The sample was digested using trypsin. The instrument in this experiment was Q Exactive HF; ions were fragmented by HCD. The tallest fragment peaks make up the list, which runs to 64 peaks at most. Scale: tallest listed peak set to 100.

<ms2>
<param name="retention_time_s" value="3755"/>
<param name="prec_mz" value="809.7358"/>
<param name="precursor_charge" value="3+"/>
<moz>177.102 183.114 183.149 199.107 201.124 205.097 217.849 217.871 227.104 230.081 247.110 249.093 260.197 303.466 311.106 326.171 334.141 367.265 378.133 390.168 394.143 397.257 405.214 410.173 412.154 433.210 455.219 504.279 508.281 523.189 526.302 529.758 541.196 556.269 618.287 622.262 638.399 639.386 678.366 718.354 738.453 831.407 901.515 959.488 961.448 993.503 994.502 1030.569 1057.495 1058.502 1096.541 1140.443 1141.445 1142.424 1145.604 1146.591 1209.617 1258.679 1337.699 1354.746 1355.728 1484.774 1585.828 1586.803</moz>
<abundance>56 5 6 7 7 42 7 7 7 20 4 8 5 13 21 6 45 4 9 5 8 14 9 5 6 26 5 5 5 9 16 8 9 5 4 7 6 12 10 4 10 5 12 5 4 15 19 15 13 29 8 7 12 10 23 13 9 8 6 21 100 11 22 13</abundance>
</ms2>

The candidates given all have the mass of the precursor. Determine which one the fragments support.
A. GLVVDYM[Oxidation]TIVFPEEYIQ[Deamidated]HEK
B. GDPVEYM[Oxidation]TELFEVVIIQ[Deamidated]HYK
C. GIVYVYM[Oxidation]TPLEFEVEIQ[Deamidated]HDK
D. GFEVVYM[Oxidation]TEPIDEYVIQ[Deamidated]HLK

GFEVVYM[Oxidation]TEPIDEYVIQ[Deamidated]HLK, candidate D. Match counts for b and y ions: 0 for A, 1 for B, 0 for C and 16 for D.

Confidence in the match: almost certain
Labelled peaks:
y11: 1355.73
a2: 177.10
b3: 334.14
b2: 205.10
b4: 433.21
y9: 1145.60
y13: 1585.83
internal-YM[Oxidation]: 311.11
y4: 526.30
y8: 1030.57
y3: 397.26
y5: 639.39
y7: 901.52
y12: 1484.77
y6: 738.45
y11++: 678.37
a4: 405.21
internal-YM[Oxidation]TE: 541.20
internal-M[Oxidation]TE: 378.13
internal-M[Oxidation]T: 249.09
y10: 1258.68
internal-YM[Oxidation]T-H2O: 394.14
internal-EP: 227.10
internal-EP-CO: 199.11
y11-H2O: 1337.70
internal-PID: 326.17
internal-YM[Oxidation]T: 412.15
internal-EPID: 455.22
y2: 260.20